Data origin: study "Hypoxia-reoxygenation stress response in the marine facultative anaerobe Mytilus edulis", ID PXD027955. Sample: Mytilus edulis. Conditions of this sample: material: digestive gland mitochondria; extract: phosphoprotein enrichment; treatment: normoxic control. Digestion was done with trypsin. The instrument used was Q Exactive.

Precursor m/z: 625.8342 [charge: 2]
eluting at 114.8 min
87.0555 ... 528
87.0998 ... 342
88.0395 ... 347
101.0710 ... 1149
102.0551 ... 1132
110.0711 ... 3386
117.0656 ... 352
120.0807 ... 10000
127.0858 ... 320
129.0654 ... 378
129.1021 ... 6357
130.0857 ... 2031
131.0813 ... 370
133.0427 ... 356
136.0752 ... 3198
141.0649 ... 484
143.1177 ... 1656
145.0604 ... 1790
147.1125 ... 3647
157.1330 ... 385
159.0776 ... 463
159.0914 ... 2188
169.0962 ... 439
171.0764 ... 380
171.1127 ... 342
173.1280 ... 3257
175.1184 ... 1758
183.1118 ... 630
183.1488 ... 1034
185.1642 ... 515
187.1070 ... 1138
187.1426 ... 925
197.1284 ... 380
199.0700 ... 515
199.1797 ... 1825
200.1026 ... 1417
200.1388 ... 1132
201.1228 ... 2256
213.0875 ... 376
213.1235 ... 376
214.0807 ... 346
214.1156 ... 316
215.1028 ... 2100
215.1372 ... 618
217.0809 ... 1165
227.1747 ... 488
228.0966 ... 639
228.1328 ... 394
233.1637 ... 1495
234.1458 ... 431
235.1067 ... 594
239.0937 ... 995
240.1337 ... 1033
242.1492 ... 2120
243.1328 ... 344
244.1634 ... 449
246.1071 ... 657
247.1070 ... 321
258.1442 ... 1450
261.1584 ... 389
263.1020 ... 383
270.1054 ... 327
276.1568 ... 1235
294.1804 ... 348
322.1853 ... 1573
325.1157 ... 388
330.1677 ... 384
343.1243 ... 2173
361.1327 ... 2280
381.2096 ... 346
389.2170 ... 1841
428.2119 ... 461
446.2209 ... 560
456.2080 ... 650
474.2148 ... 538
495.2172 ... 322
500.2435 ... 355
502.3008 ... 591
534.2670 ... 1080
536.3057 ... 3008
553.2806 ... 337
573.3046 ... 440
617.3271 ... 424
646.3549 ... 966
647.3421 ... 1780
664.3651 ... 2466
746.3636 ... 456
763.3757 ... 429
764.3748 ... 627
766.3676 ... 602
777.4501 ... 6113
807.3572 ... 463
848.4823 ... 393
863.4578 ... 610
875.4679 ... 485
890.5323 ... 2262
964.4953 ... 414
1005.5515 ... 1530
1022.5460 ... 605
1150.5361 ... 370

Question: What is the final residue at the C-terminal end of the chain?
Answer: Residue: lysine (K).

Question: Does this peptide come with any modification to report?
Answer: The answer is no.

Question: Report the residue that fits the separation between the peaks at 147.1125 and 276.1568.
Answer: Measured gap 129.0443 versus residue mass 129.0426: a match to glutamate (E).

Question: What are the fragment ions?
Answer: y1 +K at 147.1125, y2 +E at 276.1568, y4 +FL at 536.3057, y5 +Q at 664.3651, y6 +I at 777.4501, y7 +I at 890.5323, y8 +D at 1005.5515, b2 +SG at 145.0604, b3 +T at 246.1071, b4 +D at 361.1327, b5 +I at 474.2148, y1-H2O at 129.1021, y1-NH3 at 130.0857, y2-H2O at 258.1442, y5-H2O at 646.3549, y5-NH3 at 647.3421, y10-H2O^2 at 573.3046, b3-H2O at 228.0966, b4-H2O at 343.1243, b5-H2O at 456.2080, a2 at 117.0656, a5 at 446.2209, precursor-NH3^2 at 617.3271, TDI internal at 330.1677, IQF internal at 389.2170, IIQF internal at 502.3008, immonium D at 88.0395, immonium Q at 101.0710, immonium E at 102.0551, immonium F at 120.0807

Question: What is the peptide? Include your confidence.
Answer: SGTDIIQFLEK
Assignment confidence: 0.99

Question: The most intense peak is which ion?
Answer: m/z 120.0807 corresponds to immonium F, i.e. the immonium ion of phenylalanine.

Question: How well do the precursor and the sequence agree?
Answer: Referenced to the computed m/z of 625.8350, the error is -1.3 ppm.

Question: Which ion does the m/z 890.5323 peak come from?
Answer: m/z 890.5323 = y7; the last 7 residues (IIQFLEK), charge 1+.

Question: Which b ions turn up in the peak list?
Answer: b2, b3, b4 and b5.